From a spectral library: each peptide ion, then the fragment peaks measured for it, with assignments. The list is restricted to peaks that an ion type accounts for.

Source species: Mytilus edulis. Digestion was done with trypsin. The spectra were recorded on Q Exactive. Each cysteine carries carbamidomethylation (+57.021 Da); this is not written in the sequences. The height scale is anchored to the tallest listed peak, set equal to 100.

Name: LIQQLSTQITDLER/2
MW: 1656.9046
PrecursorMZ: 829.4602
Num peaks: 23
158.093 3 y1-NH3
175.119 11 y1
199.180 30 a2
227.174 8 b2
242.149 12 int IQ
243.132 8 int LE
257.124 9 int QQ
355.234 7 b3
370.210 7 int IQQ
417.243 11 y3
483.290 9 b4
532.279 8 y4
596.375 7 b5
633.318 24 y5
707.373 10 y12-H2O²⁺
707.868 12 y12-NH3²⁺
746.402 22 y6
874.455 22 y7
975.506 27 y8
1062.543 100 y9
1175.626 65 y10
1303.686 41 y11
1414.725 12 y12-NH3
Estimated confidence: 99%

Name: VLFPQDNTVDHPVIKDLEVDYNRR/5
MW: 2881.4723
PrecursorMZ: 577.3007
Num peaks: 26
201.122 28 int TV
213.159 45 b2
215.139 25 int LE-CO
226.117 20 int PQ
243.133 23 int LE
304.665 28 y4²⁺
341.144 13 int PQD
358.160 8 int DLE
411.714 15 y6²⁺
505.451 7 y21⁵⁺
505.653 14 y21⁵⁺ 13C
532.774 39 y8²⁺
539.625 34 y13³⁺
585.315 15 y14³⁺
585.645 19 y14³⁺ 13C
590.288 22 y9²⁺
608.323 17 y4
654.334 25 y10²⁺
710.876 42 y11²⁺
760.406 21 y12²⁺
800.424 14 y13-NH3²⁺
805.387 12 y6-NH3
808.937 100 y13²⁺
822.423 6 y6
877.463 25 y14²⁺
934.977 22 y15²⁺
Estimated confidence: 99%

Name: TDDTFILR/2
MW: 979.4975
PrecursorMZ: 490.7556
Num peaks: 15
74.061 15 a1
86.097 100 immonium L/I
88.039 2 immonium D
120.081 25 immonium F
175.119 16 y1
189.087 8 a2
217.081 9 b2
271.174 2 y2-NH3
288.202 7 y2
401.285 5 y3
531.325 2 y4-NH3
548.352 7 y4
649.403 9 y5
764.430 10 y6
879.450 6 y7
Estimated confidence: 99%

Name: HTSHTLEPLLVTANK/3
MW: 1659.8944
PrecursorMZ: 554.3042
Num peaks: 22
129.102 100 y1-H2O
130.085 16 y1-NH3
147.112 21 y1
232.107 26 b4²⁺
239.113 15 b2
261.154 19 y2
273.622 21 b5-H2O²⁺
282.629 28 b5²⁺
324.227 17 int PLL
332.190 13 y3
403.691 13 b7²⁺
433.239 35 y4
443.214 15 b8-H2O²⁺
452.216 15 b8²⁺
452.719 17 b8²⁺ 13C
463.206 16 b4
532.309 21 y5
546.239 19 b5-H2O
645.387 24 y6
788.364 13 b7-H2O
806.373 16 b7
855.529 27 y8
Estimated confidence: 99%

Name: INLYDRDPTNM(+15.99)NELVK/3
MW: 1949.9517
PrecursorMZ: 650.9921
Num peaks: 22
136.075 47 immonium Y
147.113 40 y1
200.139 41 a2
211.108 27 b2-NH3
228.134 100 b2
246.181 43 y2
359.266 18 y3
550.223 19 int YDRD
602.347 11 y5
773.874 22 y13-CH4SO²⁺
774.381 27 y13-CH4SO²⁺ 13C
805.874 33 y13²⁺
830.419 31 y14-CH4SO²⁺
830.922 44 y14-CH4SO²⁺ 13C
862.417 38 y14²⁺
873.413 14 b7-NH3
887.441 39 y15-CH4SO²⁺
890.439 17 b7
910.934 10 y15-NH3²⁺
911.436 16 y15-NH3²⁺ 13C
919.439 23 y15²⁺
1061.521 19 y9
Estimated confidence: 99%

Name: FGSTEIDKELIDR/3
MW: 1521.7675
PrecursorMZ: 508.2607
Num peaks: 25
120.080 100 immonium F
175.118 16 y1
177.101 5 a2
201.122 5 int ID-CO
203.101 2 int TE-CO
205.097 6 b2
213.085 3 int TE-H2O
215.138 6 int EI-CO
229.117 3 int ID
231.095 4 int TE
243.132 3 int EI
290.144 2 y2
357.213 4 int IDK
375.147 2 int GSTE
403.229 5 y3
516.313 7 y4
565.799 3 y9²⁺
645.351 7 y5
659.838 3 y11²⁺
679.343 2 y12-H2O²⁺
688.353 9 y12²⁺
773.451 7 y6
888.477 13 y7
1001.557 8 y8
1130.601 4 y9
Estimated confidence: 99%